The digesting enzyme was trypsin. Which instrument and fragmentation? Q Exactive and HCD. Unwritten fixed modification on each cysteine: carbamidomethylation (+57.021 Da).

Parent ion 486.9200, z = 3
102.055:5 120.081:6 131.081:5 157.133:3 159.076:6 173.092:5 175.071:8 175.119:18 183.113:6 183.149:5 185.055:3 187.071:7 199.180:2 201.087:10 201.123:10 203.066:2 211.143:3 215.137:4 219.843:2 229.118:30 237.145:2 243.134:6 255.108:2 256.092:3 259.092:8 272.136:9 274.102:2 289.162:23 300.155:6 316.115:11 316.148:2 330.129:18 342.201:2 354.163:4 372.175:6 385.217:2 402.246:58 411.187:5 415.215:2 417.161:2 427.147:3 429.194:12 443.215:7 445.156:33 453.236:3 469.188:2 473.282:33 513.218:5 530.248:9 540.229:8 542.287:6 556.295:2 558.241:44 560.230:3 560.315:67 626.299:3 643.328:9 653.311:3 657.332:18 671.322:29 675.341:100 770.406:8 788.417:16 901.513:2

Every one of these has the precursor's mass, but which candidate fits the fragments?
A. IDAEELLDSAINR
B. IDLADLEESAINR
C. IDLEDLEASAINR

Candidate A. How many b and y ions does each candidate match? 13 for A, 9 for B and 8 for C.

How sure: 0.99
Peak identities: 175.119 [y1] | 289.162 [y2] | 402.246 [y3] | 473.282 [y4] | 237.145 [y4²⁺] | 560.315 [y5] | 675.341 [y6] | 901.513 [y8] | 229.118 [b2] | 300.155 [b3] | 429.194 [b4] | 558.241 [b5] | 671.322 [b6] | 272.136 [y2-NH3] | 385.217 [y3-NH3] | 657.332 [y6-H2O] | 411.187 [b4-H2O] | 540.229 [b5-H2O] | 653.311 [b6-H2O] | 201.123 [a2] | 530.248 [a5] | 643.328 [a6] | 131.081 [internal-SA-CO] | 159.076 [internal-SA] | 173.092 [internal-AE-CO] | 175.071 [internal-DS-CO] | 185.055 [internal-DS-H2O] | 187.071 [internal-DA] | 201.087 [internal-AE] | 203.066 [internal-DS] | 215.137 [internal-EL-CO] | 243.134 [internal-EL] | 256.092 [internal-DSA-H2O] | 259.092 [internal-EE] | 274.102 [internal-DSA] | 316.115 [internal-DAE] | 316.148 [internal-LDS] | 330.129 [internal-AEE] | 342.201 [internal-LLD] | 354.163 [internal-EEL-H2O] | 372.175 [internal-EEL] | 443.215 [internal-AEEL] | 445.156 [internal-DAEE] | 102.055 [Imm-E]